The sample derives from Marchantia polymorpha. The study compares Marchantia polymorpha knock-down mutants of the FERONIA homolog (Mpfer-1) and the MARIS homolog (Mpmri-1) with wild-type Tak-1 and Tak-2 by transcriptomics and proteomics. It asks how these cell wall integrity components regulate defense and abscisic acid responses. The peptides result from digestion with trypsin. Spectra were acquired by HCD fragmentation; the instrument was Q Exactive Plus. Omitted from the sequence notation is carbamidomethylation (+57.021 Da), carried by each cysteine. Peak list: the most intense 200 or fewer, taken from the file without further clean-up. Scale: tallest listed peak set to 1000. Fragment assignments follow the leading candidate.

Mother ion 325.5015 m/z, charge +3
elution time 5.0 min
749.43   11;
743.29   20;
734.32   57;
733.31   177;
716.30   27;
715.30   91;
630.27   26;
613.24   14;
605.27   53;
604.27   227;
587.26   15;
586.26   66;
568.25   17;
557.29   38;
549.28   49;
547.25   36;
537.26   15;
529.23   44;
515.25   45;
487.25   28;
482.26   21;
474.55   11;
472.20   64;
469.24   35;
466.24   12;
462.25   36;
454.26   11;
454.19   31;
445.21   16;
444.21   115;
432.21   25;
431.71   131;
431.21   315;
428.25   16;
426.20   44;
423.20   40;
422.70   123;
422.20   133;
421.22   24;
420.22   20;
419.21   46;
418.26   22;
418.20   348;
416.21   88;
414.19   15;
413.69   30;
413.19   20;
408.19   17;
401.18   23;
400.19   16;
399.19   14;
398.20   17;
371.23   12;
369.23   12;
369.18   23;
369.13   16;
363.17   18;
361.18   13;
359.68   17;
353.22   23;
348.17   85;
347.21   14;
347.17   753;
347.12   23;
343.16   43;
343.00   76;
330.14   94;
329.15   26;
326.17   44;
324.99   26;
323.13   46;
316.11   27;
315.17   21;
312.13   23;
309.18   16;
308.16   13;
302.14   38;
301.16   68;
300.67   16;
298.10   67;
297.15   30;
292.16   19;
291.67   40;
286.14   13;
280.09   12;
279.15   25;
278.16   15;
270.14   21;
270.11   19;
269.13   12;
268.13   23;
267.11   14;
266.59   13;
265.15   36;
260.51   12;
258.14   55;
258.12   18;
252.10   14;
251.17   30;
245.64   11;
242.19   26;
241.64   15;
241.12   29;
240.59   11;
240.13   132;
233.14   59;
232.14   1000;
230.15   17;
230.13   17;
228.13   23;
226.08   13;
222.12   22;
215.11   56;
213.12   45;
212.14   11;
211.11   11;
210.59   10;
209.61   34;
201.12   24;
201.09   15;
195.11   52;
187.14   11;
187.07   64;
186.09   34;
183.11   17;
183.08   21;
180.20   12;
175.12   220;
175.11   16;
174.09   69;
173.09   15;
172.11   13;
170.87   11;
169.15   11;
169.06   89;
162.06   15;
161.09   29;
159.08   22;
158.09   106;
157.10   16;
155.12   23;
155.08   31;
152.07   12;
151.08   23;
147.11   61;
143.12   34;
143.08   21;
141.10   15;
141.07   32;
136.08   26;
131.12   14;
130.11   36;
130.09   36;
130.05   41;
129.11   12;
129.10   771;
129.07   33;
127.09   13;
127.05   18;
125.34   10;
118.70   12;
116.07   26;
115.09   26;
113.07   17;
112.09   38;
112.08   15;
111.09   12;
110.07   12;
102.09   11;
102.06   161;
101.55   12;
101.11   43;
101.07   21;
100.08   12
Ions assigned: y1 +R at 175.12 | y2 +G at 232.14 | y3 +N[Deamidated] at 347.17 | y3++ at 174.09 | y4 +A at 418.20 | y4++ at 209.61 | y5 +E at 547.25 | y6 +G at 604.27 | y7 +E at 733.31 | y8++ +K at 431.21 | b2 +IK at 242.19 | b3 +E at 371.23 | b4 +G at 428.25 | b5 +E at 557.29 | b5++ at 279.15 | y1-NH3 at 158.09 | y2-NH3 at 215.11 | y3-H2O at 329.15 | y3-NH3 at 330.14 | y4-H2O at 400.19 | y4-NH3 at 401.18 | y5-H2O at 529.23 | y6-H2O at 586.26 | y7-H2O at 715.30 | y8-H2O++ at 422.20 | b3-H2O at 353.22 | b5-H2O++ at 270.14 | EG-CO internal at 159.08 | EG-H2O internal at 169.06 | EA-CO internal at 173.09 | EA-H2O internal at 183.08 | EG internal at 187.07 | EA internal at 201.09 | KE-CO internal at 230.15 | KE-H2O internal at 240.13 | KE internal at 258.14 | KEG-H2O internal at 297.15 | EGE-H2O internal at 298.10 | KEG internal at 315.17 | EGE internal at 316.11 | KEGE internal at 444.21 | immonium K at 101.11 | immonium E at 102.06 | immonium R-NH3 at 112.09 | y2 iso1 at 233.14 | y3 iso1 at 348.17 | y4 iso1 at 419.21 | y8-H2O++ iso1 at 422.70 | y8-H2O++ iso2 at 423.20 | y8++ iso1 at 431.71 | y8++ iso2 at 432.21 | KEGE internal iso1 at 445.21 | y6-H2O iso1 at 587.26 | y6 iso1 at 605.27 | y7-H2O iso1 at 716.30 | y7 iso1 at 734.32
Peptide matches:
#1 IKEGEAN[Deamidated]GR: 0.99
Calculated monoisotopic mass: 973.4829 Da
Mass error: -0.2 ppm
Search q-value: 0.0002
From protein: methylenetetrahydrofolate reductase (NADH) (AXG93_544s1010, A0A176VGK9)
Residues: 7-15
Organism: Marchantia polymorpha
Precursor neutral mass: 973.483 Da
Residues the ladder does not order: none